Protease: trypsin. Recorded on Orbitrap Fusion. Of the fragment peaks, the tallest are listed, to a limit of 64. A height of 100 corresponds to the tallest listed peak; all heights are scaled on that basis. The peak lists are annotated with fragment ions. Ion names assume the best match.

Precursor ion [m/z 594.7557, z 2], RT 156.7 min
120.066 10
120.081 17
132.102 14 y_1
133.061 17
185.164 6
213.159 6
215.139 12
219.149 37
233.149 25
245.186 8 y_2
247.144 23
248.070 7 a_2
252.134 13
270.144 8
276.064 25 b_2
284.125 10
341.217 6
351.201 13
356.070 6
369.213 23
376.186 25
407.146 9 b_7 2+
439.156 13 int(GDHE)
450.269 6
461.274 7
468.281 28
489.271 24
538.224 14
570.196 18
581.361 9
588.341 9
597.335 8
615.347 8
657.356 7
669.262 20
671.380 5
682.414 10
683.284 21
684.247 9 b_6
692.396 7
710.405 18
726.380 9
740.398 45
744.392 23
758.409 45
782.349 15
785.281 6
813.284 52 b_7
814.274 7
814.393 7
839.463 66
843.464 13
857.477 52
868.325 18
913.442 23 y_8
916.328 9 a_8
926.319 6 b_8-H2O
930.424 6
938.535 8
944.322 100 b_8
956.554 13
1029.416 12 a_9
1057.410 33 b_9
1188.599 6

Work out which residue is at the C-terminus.
Leucine or isoleucine, symbol L/I.

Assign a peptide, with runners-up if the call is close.
  DC[Carbamidomethyl]VGDHEMLL (0.98)